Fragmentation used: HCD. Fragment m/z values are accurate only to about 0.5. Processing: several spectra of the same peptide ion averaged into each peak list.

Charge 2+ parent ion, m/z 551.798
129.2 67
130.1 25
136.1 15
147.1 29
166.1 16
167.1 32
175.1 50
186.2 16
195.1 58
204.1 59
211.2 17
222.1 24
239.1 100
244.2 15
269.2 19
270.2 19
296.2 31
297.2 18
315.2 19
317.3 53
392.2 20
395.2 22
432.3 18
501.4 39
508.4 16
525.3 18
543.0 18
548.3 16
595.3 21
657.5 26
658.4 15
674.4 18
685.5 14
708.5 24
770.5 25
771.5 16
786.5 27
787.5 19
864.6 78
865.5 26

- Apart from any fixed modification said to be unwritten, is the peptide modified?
  No modifications to list.

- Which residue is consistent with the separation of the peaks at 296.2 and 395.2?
  They sit 99.0 apart, and that matches valine (V) (residue mass 99.1).

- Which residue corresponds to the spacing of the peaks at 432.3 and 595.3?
  Measured gap 163.0 versus residue mass 163.1: a match to tyrosine (Y).

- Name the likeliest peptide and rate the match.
  THGVLYDIGK (very high, 99%)

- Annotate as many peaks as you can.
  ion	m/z
b2	239.1
y8	864.6
y1-H2O	129.2
y2	204.1
y3	317.3
y9^2	501.4
b3	296.2
y1	147.1
b7	786.5
y8 isotope	865.5
y6	708.5
b4	395.2
y5	595.3
precursor-H2O^2	543.0
y4	432.3
a2	211.2
y2-H2O	186.2
b5	508.4
imm. Y	136.1

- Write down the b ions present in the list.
  b2, b3, b4, b5 and b7.

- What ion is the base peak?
  It is b2 at m/z 239.1: the first 2 residues (TH), charge 1+.